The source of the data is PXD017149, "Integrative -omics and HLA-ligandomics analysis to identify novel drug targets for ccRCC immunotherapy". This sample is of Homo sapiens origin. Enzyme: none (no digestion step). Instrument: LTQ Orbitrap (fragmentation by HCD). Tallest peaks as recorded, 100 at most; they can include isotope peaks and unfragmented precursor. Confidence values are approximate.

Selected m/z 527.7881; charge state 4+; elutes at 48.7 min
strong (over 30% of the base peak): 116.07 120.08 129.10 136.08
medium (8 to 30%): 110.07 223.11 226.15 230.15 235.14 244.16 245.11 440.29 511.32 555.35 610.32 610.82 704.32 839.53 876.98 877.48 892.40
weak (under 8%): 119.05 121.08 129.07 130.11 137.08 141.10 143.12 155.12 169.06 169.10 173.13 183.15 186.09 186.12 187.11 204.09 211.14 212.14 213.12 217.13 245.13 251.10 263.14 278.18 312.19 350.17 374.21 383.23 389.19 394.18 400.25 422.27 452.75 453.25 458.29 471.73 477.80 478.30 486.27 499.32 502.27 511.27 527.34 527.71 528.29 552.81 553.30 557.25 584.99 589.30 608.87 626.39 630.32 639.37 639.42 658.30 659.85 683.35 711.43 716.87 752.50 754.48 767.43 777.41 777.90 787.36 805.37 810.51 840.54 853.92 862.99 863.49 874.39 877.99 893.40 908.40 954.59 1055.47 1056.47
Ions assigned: 136.08 Y immonium, 120.08 F immonium, 116.07 y(1), 230.15 internal-TK, 223.11 internal-SY-CO, 226.15 y(2)-H2O, 440.29 y(4)-H2O, 235.14 internal-YV-CO, 892.40 b(8), 704.32 b(6), 555.35 y(5), 244.16 y(2), 477.80 y(9)++, 874.39 b(8)-H2O, 137.08 Y immonium iso1, 557.25 internal-PKESD, 251.10 internal-SY, 805.37 b(7), 312.19 internal-PLT, 121.08 F immonium iso1, 278.18 y(5)++, 754.48 y(7), 400.25 internal-SLKA, 626.39 y(6), 217.13 a(2), 893.40 b(8) iso1, 183.15 internal-PL-CO, 954.59 y(9), 1055.47 b(9), 245.13 b(2), 787.36 b(7)-H2O, 383.23 internal-APLT, 211.14 internal-PL, 589.30 b(5), 394.18 b(7)-H2O++, 263.14 internal-YV, 350.17 internal-SYV, 608.87 y(11)++, 478.30 y(9)++ iso1, 212.14 internal-TK-H2O, 141.10 internal-AP-CO, 169.10 internal-AP, 658.30 internal-PKESDT, 187.11 internal-VS, 458.29 y(4), 1056.47 b(9) iso1, 502.27 b(4)
Ranked matches:
1. FPKESDTSYVSLKAPLTKP: 0.99
Mods: none; Formula: C97H154N22O30; Calculated monoisotopic mass: 2107.1201 Da; Intensity explained: 54%; Cleavages seen: 14 of 18; Protein: C-reactive protein (CRP, P02741); Residues: 29-47; Species: Homo sapiens; Order not fixed by the main ion series: F1-P2, K3-E4, S11-L12, L16-T17